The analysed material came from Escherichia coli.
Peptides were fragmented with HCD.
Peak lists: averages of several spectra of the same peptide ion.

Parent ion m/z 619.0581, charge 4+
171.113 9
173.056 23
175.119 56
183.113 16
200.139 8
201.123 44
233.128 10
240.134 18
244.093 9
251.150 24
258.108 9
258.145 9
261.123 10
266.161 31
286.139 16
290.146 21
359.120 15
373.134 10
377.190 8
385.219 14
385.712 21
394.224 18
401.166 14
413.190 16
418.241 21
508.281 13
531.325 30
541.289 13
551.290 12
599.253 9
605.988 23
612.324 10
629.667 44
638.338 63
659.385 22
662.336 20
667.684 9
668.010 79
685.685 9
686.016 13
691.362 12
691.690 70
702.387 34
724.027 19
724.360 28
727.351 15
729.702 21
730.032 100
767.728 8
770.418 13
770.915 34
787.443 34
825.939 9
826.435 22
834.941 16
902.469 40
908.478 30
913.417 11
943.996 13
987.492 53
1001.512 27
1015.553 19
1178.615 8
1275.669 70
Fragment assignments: 175.119 -> y_1 +R; 290.146 -> y_2 +D; 418.241 -> y_3 +K; 531.325 -> y_4 +L; 659.385 -> y_5 +Q; 787.443 -> y_6 +Q; 394.224 -> y_6(2+); 902.469 -> y_7 +D; 1015.553 -> y_8 +L; 508.281 -> y_8(2+); 1178.615 -> y_9 +Y; 1275.669 -> y_10 +P; 638.338 -> y_10(2+); 702.387 -> y_11(2+) +K; 770.915 -> y_12(2+) +H; 834.941 -> y_13(2+) +Q; 908.478 -> y_14(2+) +F; 605.988 -> y_14(3+); 943.996 -> y_15(2+) +A; 629.667 -> y_15(3+); 1001.512 -> y_16(2+) +N[+0.9840]; 668.010 -> y_16(3+); 691.690 -> y_17(3+) +A; 730.032 -> y_18(3+) +D; 767.728 -> y_19(3+) +I; 173.056 -> b_2 +GD; 286.139 -> b_3 +I; 401.166 -> b_4 +D; 770.418 -> y_6-NH3; 385.219 -> y_6-H2O(2+); 385.712 -> y_6-NH3(2+); 825.939 -> y_13-H2O(2+); 826.435 -> y_13-NH3(2+); 258.145 -> a_3; 233.128 -> int. PY-CO; 244.093 -> int. DQ; 258.108 -> int. AN[+0.9840]A; 261.123 -> int. PY; 266.161 -> int. HK; 373.134 -> int. DAN[+0.9840]A; 413.190 -> int. FQH; 541.289 -> int. FQHK
Peptide matches:
  GDIDAN[+0.9840]AFQHKPYLDQQLKDR - 0.99
Calculated monoisotopic mass: 2472.2034 Da | Backbone bonds with an ion: 19 of 20 | Species: Escherichia coli | Residues whose order the peaks leave open: G1-D2